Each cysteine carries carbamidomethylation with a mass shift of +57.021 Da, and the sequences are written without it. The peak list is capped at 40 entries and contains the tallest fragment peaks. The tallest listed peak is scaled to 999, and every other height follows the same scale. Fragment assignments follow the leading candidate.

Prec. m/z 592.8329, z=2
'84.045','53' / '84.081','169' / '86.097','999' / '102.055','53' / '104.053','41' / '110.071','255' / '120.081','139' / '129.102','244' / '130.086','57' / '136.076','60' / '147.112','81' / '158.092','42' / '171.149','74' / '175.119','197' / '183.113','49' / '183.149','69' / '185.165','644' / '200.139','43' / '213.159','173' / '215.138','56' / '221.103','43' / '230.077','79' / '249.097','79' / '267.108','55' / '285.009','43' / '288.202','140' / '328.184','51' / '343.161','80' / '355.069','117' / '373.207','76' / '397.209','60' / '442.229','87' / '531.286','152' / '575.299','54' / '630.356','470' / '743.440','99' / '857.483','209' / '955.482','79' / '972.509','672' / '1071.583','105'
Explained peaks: [(84.045, "immonium E-H2O"), (86.097, "immonium L/I"), (102.055, "immonium E"), (158.092, "y1-NH3"), (175.119, "y1"), (185.165, "a2"), (213.159, "b2"), (230.077, "int. DN"), (288.202, "y2"), (328.184, "b3"), (343.161, "int. DNI"), (442.229, "b4"), (531.286, "y4"), (630.356, "y5"), (743.440, "y6"), (857.483, "y7"), (955.482, "y8-NH3"), (972.509, "y8"), (1071.583, "y9")]
Assignment: IVDNIVNEIR, probability 0.99
Chemical formula: C51H89N15O17 | Calculated mass: 1183.6561 Da | Error: -4.1 ppm | Backbone bonds with an ion: 8 of 9 | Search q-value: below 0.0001 | Protein: Inverted formin-2 (DPMN_113086, A0A9D4QQH9) | Residues: 1128-1137 | Organism: Dreissena polymorpha | Residues whose order the peaks leave open: N7-E8

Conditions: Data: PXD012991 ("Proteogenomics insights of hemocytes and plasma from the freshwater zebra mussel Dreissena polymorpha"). The analysed material came from Dreissena polymorpha. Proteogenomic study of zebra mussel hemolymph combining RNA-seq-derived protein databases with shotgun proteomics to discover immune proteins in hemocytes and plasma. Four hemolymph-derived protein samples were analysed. The peptides result from digestion with trypsin. Data were collected on Q Exactive.